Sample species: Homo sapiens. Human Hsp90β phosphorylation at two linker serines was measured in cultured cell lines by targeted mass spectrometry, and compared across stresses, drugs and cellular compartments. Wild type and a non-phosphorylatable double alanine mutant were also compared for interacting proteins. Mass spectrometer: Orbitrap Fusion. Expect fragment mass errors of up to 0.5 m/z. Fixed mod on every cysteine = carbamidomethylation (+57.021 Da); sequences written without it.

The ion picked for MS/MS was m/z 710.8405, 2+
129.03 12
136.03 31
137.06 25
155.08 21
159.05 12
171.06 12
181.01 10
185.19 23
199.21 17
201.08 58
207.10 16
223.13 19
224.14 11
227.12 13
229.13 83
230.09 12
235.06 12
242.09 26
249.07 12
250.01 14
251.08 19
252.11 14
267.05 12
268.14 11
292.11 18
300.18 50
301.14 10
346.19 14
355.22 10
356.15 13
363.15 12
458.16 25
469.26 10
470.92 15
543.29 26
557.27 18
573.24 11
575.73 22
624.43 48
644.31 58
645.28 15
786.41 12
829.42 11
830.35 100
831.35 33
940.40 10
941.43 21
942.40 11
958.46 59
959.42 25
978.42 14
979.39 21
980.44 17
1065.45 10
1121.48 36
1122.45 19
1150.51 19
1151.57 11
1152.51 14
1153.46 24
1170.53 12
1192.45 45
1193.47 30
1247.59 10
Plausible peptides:
1. VEAYQWSVSEGR[Label:13C(6)15N(4)] (confidence 99%)
Mods: a heavy SILAC label on R12
Elemental formula: C56[13C]6H91N13[15N]4O21
Theoretical neutral mass: 1419.6658 Da
Explained intensity: 56%
Protein match: Phospholipase A-2-activating protein (PLAA, Q9Y263)
Protein's organism: Homo sapiens
Precursor neutral mass: 1419.666 Da
Order not fixed by the main ion series: V1-E2, S9-E10
Peak annotations: 830.35 [y7], 229.13 [b2], 958.46 [y8], 644.31 [y6], 201.08 [a2], 300.18 [b3], 1192.45 [y10], 1121.48 [y9], 831.35 [y7 13C], 136.03 [imm Y], 1193.47 [y10 13C], 242.09 [y2], 959.42 [y8 13C], 458.16 [y4], 185.19 [y1], 941.43 [y8-NH3], 1122.45 [y9 13C], 557.27 [y5], 645.28 [y6 13C], 159.05 [imm W], 942.40 [y8-NH3 13C], 573.24 [b5-H2O], 940.40 [y8-H2O]